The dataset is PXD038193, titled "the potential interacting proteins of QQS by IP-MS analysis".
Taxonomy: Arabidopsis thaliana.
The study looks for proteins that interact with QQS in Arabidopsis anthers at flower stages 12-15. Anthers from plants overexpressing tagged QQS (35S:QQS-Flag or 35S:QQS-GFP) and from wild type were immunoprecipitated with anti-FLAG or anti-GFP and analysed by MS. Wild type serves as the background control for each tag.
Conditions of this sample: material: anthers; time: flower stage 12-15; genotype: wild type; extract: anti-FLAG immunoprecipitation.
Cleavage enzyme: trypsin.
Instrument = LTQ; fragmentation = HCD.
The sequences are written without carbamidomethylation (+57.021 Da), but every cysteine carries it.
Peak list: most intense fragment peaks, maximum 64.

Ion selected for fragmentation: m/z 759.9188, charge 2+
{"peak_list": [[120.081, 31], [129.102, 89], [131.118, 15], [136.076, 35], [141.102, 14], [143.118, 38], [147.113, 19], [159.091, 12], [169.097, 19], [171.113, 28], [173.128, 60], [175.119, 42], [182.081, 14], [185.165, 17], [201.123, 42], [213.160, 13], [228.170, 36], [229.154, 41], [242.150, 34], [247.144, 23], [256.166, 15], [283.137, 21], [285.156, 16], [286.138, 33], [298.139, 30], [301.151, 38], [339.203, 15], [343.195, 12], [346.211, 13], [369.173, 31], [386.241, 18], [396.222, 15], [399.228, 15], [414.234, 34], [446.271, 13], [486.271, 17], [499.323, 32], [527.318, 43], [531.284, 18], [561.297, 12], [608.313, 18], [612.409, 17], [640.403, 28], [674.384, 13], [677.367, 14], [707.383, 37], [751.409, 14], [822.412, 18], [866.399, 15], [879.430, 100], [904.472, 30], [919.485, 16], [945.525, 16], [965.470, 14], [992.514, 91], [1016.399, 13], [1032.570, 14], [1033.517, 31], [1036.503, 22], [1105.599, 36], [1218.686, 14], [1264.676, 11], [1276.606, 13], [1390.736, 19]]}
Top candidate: KGDLLLGDVAFQSR (0.99)
Molecular formula: C67H111N19O21; Error: +1.9 ppm; Share of listed intensity explained: 43%; Bonds covered: 9 of 13; Precursor neutral mass: 1517.823 Da
Fragment ions: imm(F) (120.081) | b2-NH3+ (169.097) | y1+ (175.119) | b3-H2O+ (283.137) | internal-GDL (286.138) | b3+ (301.151) | a4+ (386.241) | b4-H2O+ (396.222) | b4+ (414.234) | a5+ (499.323) | b5+ (527.318) | y5+ (608.313) | a6+ (612.409) | b6+ (640.403) | y6+ (707.383) | p-NH3++ (751.409) | y7+ (822.412) | y8+ (879.430) | y9+ (992.514) | y10+ (1105.599) | y11+ (1218.686) | y13+ (1390.736)